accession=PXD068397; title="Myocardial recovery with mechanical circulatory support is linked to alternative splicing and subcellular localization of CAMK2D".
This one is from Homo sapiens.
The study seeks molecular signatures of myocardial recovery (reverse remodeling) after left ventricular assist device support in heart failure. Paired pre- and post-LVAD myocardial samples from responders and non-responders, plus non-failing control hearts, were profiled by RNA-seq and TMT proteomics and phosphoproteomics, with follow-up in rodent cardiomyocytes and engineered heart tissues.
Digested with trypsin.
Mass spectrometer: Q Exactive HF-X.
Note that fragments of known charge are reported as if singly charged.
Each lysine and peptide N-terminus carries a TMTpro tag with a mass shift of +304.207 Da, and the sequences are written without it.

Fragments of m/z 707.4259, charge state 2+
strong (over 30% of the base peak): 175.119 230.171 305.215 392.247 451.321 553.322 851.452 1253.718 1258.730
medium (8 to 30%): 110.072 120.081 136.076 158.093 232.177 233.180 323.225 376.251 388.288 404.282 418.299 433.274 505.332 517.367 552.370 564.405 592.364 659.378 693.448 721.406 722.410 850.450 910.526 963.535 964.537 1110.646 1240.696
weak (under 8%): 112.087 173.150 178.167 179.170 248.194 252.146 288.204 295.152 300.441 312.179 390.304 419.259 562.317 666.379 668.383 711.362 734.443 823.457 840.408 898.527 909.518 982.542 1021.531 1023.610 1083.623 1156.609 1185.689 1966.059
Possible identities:
* SLSEEIK: 90%
* SLSEELK: 5%
These differ only by I and L, which have the same mass.
Modifications: only the fixed ones; Explained intensity: 26%; Backbone bonds with an ion: 6 of 6; Residues whose order the peaks leave open: none
Fragment ions, assuming the first: 451.321 (y1), 564.405 (y2), 693.448 (y3), 909.518 (y5), 392.247 (b1), 505.332 (b2), 592.364 (b3), 721.406 (b4), 850.450 (b5), 963.535 (b6), 305.215 (whole tag)